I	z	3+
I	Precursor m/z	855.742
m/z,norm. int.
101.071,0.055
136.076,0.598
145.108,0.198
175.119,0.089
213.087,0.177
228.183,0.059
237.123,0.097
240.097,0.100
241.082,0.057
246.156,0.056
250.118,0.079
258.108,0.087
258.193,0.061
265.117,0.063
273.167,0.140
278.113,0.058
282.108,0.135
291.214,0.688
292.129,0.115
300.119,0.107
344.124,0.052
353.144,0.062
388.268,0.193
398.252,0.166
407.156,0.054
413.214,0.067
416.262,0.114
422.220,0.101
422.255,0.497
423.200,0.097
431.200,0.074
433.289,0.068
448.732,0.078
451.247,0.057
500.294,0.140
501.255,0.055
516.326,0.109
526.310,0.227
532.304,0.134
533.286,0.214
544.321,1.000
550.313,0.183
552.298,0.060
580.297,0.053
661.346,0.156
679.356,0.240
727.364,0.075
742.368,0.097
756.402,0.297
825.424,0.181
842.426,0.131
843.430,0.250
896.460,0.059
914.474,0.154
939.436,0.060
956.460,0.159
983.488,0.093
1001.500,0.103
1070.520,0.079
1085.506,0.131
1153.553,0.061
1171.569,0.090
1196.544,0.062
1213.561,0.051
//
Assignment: (itraq4)-LGTQPDSASSTYQENYEQMK(itraq4)
How sure: near certain
PTMs: an iTRAQ 4-plex tag on the N-terminus and an iTRAQ 4-plex tag on K20 | Formula: C103[13C]6H169N27[15N]2O40S | Monoisotopic mass: 2564.1944 Da | Explained intensity: 83% | Bond coverage: 15 of 19 | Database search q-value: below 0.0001 | From protein: Methylcrotonoyl-CoA carboxylase beta chain, mitochondrial (Mccc2, Q3ULD5) | Stretches of unproven order: G2-T3, P5-D6, S10-Y12
Peak identities:
- imm(Q), 101.071
- imm(Y), 136.076
- whole tag, 145.108
- internal PD, 213.087
- internal TY-CO, 237.123
- internal QE-H2O, 240.097
- internal NY-CO, 250.118
- internal QE, 258.108
- b1, 258.193
- internal TY, 265.117
- internal NY, 278.113
- internal PDS-H2O, 282.108
- y1, 291.214
- internal YQ, 292.129
- internal PDS, 300.119
- a3, 388.268
- b3-H2O, 398.252
- internal ENY, 407.156
- b3, 416.262
- y2, 422.255
- a4, 516.326
- b4-H2O, 526.310
- y3-H2O, 532.304
- y3-NH3, 533.286
- b4, 544.321
- y3, 550.313
- y4-H2O, 661.346
- y4, 679.356
- b6, 756.402
- b7-H2O, 825.424
- y5, 842.426
- b7, 843.430
- b8-H2O, 896.460
- b8, 914.474
- y6-NH3, 939.436
- y6, 956.460
- b9-H2O, 983.488
- b9, 1001.500
- b10-H2O, 1070.520
- y7, 1085.506
- b11-H2O, 1171.569
- y8-NH3, 1196.544
- y8, 1213.561

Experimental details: The sample was obtained from Mus musculus. Enzymatic digestion was performed using trypsin. These spectra were measured on Q Exactive.